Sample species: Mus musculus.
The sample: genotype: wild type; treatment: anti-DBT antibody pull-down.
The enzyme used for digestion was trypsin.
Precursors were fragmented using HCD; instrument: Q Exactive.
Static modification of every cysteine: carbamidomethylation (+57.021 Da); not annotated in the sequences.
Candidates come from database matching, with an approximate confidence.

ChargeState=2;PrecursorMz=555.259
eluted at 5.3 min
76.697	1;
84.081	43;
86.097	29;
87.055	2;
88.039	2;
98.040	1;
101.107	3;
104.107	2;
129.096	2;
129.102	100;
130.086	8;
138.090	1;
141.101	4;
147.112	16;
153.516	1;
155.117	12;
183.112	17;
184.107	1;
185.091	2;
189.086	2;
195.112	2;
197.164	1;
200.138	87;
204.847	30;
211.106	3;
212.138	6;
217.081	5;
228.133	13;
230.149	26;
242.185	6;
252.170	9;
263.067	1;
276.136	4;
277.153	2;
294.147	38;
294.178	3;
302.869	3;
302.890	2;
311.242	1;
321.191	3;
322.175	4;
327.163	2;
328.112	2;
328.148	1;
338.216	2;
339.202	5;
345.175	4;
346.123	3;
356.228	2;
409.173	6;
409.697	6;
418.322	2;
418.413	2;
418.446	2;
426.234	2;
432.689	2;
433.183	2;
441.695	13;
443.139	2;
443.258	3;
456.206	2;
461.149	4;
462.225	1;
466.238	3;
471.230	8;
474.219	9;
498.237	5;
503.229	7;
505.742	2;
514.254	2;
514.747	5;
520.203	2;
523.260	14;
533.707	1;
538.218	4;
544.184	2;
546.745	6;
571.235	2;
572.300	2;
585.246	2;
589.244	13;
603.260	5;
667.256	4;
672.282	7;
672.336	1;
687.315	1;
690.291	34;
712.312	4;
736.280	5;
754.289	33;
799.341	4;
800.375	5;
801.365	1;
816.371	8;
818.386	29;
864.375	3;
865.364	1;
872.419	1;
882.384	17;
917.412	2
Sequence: NLKSEEDM(+15.99)K
Estimated probability: 0.99
Formula: C44H76N12O19S; Intensity explained: 75%; Bonds covered: 8 of 8; Taxon: Mus musculus; Order not shown by the fragments: none
Ion assignments:
| m/z | ion |
|---|---|
| 84.081 | immonium K-NH3 |
| 86.097 | immonium L/I |
| 87.055 | a_1 |
| 88.039 | immonium D |
| 101.107 | immonium K |
| 129.102 | y_1-H2O |
| 130.086 | y_1-NH3 |
| 147.112 | y_1 |
| 200.138 | a_2 |
| 211.106 | b_2-NH3 |
| 228.133 | b_2 |
| 230.149 | y_2-CH4SO |
| 276.136 | y_2-H2O |
| 294.147 | y_2 |
| 328.112 | internal-SEE-H2O |
| 338.216 | b_3-H2O |
| 339.202 | b_3-NH3 |
| 345.175 | y_3-CH4SO |
| 346.123 | internal-SEE |
| 356.228 | b_3 |
| 409.173 | y_3 |
| 409.697 | y_7-CH4SO(2+) |
| 426.234 | b_4-NH3 |
| 432.689 | y_7-H2O(2+) |
| 433.183 | y_7-NH3(2+) |
| 441.695 | y_7(2+) |
| 443.258 | b_4 |
| 461.149 | internal-SEED |
| 466.238 | y_8-CH4SO(2+) |
| 474.219 | y_4-CH4SO |
| 498.237 | y_8(2+) |
| 520.203 | y_4-H2O |
| 523.260 | parent-CH4SO(2+) |
| 538.218 | y_4 |
| 546.745 | parent-NH3(2+) |
| 572.300 | b_5 |
| 603.260 | y_5-CH4SO |
| 667.256 | y_5 |
| 690.291 | y_6-CH4SO |
| 736.280 | y_6-H2O |
| 754.289 | y_6 |
| 799.341 | b_7-NH3 |
| 816.371 | b_7 |
| 818.386 | y_7-CH4SO |
| 864.375 | y_7-H2O |
| 865.364 | y_7-NH3 |
| 882.384 | y_7 |